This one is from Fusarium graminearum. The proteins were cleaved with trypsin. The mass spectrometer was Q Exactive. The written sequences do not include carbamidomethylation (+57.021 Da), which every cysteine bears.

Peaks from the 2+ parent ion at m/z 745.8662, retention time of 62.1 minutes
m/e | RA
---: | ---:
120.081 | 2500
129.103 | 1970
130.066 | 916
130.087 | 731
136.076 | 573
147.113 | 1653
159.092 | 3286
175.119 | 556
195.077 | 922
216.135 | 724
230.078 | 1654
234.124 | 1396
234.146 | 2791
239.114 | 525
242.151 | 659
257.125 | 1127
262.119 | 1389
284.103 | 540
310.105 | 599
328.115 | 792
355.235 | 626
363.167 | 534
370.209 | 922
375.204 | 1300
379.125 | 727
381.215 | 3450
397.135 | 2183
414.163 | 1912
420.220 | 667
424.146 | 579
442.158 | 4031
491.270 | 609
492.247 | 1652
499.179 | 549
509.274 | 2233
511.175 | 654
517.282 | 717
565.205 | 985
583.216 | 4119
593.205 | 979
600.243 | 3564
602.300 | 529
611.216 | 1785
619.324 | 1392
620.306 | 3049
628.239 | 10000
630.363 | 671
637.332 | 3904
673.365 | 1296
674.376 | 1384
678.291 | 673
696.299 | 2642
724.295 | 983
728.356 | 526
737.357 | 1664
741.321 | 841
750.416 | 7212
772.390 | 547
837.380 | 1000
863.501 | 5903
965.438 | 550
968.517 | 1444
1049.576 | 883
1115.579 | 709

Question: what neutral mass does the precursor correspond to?
Neutral mass = 2 × (m/z − 1.00728) = 1489.718 Da.

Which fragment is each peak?
y(1) +K (147.11), y(2) +S (234.15), y(3) +F (381.22), y(4) +Q (509.27), y(5) +Q (637.33), y(6) +I (750.42), y(7) +L (863.50), y(8) +W (1049.58), b(3) +[Gln->pyro-Glu]-QTD (328.12), b(4) +N (442.16), b(5) +W (628.24), b(6) +L (741.32), y(1)-H2O (129.10), y(1)-NH3 (130.09), y(2)-H2O (216.14), y(4)-NH3 (492.25), y(5)-H2O (619.32), y(5)-NH3 (620.31), b(2)-H2O (195.08), b(3)-H2O (310.11), b(4)-H2O (424.15), b(5)-NH3 (611.22), b(6)-NH3 (724.30), b(7)-NH3 (837.38), b(8)-NH3 (965.44), a(4) (414.16), a(5) (600.24), parent-NH3²⁺ (737.36), internal-DN (230.08), internal-IQ (242.15), internal-QQ (257.13), internal-LIQ (355.24), internal-QFS (363.17), internal-IQQ (370.21), internal-IQQF (517.28), imm F (120.08), imm W (159.09)

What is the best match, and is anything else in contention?
[Gln->pyro-Glu]-QTDNWLIQQFSK - 99%

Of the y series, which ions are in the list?
y1, y2, y3, y4, y5, y6, y7 and y8.

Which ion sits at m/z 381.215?
That's y(3) at m/z 381.215, in other words the last 3 residues (FSK), charge 1+.